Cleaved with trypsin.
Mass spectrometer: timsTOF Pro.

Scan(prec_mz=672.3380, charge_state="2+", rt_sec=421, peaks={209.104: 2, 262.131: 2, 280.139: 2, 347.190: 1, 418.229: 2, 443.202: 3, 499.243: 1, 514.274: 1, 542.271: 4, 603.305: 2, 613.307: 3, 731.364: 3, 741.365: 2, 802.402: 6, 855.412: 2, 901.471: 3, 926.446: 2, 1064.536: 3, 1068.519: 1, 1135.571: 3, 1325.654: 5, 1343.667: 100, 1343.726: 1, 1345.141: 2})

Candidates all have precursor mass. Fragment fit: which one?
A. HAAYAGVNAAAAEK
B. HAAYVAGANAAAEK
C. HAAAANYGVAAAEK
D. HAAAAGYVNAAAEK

HAAYVAGANAAAEK, listed as B. Count the b and y ions that match: 12 for A, 18 for B, 10 for C and 12 for D.

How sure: near certain
Peak identities: 209.104 is b2 | 262.131 is b3-H2O | 280.139 is b3 | 347.190 is y3 | 418.229 is y4 | 443.202 is b4 | 499.243 is b11^2+ | 514.274 is a5 | 542.271 is b5 | 603.305 is y6 | 613.307 is b6 | 731.364 is y8 | 741.365 is b8 | 802.402 is y9 | 855.412 is b9 | 901.471 is y10 | 926.446 is b10 | 1064.536 is y11 | 1068.519 is b12 | 1135.571 is y12 | 1343.667 is precursor